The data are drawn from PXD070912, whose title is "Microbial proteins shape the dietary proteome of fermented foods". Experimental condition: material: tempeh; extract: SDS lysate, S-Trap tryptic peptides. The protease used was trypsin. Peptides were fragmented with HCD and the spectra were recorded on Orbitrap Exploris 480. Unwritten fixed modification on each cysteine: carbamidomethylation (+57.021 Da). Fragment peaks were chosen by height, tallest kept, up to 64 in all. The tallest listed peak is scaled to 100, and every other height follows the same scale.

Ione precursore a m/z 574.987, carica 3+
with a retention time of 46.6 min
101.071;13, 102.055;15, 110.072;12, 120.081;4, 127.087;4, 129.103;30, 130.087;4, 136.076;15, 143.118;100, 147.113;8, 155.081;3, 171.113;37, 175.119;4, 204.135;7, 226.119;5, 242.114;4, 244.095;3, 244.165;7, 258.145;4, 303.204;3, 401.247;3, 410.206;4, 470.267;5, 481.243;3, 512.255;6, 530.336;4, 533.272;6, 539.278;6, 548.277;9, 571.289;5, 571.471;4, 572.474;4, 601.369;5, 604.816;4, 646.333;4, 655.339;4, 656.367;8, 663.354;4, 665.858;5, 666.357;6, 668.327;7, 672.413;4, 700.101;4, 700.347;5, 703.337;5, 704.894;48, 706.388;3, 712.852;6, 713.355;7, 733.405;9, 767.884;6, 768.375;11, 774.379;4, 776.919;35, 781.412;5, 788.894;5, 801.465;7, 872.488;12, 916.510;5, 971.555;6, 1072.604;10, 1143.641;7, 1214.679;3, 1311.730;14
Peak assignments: 147.113 = y1 +K; 244.165 = y2 +P; 530.336 = y5 +GTK; 601.369 = y6 +A; 672.413 = y7 +A; 872.488 = y9 +AE; 971.555 = y10 +V; 1072.604 = y11 +T; 1143.641 = y12 +A; 1214.679 = y13 +A; 1311.730 = y14 +P; 656.367 = y14^2; 704.894 = y15^2 +P; 733.405 = y16^2 +G; 776.919 = y17^2 +S; 171.113 = b2 +AV; 258.145 = b3 +S; 129.103 = y1-H2O; 130.087 = y1-NH3; 143.118 = a2; 127.087 = int GP-CO; 155.081 = int GP; 242.114 = int SGP; 102.055 = immonium E
Call: AVSGPPAATVAEAAGTKPK - 99%
PTMs: none | Backbone bonds with an ion: 14 of 18 | Measured neutral mass: 1721.939 Da | Specificity: one end was not made by the enzyme | Order not shown by the fragments: A1-V2, A11-E12, G15-K17